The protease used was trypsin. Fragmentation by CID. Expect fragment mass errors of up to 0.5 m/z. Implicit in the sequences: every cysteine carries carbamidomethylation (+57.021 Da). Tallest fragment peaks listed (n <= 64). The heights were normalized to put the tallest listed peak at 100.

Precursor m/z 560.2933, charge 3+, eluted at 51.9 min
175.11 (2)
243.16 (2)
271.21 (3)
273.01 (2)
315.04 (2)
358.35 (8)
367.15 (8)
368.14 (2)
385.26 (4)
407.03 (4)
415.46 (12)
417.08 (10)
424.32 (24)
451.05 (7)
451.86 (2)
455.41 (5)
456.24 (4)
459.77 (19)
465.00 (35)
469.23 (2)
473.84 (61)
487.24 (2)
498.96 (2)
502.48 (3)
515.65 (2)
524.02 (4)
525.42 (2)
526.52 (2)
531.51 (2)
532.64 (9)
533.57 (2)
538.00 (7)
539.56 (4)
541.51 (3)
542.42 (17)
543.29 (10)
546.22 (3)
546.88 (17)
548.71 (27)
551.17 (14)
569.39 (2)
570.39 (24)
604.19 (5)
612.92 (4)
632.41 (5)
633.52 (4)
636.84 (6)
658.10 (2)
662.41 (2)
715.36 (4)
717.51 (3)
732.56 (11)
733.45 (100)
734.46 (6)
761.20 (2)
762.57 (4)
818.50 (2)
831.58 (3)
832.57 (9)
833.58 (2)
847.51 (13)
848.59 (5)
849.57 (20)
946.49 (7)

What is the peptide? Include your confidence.
  VGHLPGATNVYDVNSK[Label:13C(6)15N(2)] (confidence 0.99)

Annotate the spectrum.
733.45 → y6
473.84 → y8 2+ or b10 2+
465.00 → b10-H2O 2+ or y8-H2O 2+
424.32 → b9 2+
570.39 → y5
847.51 → b9
415.46 → b9-H2O 2+
417.08 → y7 2+
832.57 → y7
367.15 → b8 2+ or y6 2+
636.84 → y12 2+
734.46 → y6 M+1
455.41 → y4
632.41 → b7
848.59 → b9 M+1
612.92 → b12 2+
662.41 → b13 2+
833.58 → y7 M+1

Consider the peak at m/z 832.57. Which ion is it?
m/z 832.57 = y7; the last 7 residues (VYDVNSK), charge 1+.

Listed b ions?
b7, b9, b12 and b13.

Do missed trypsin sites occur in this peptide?
No, none.

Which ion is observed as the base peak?
The signal at m/z 733.45 corresponds to y6, namely the last 6 residues (YDVNSK), charge 1+.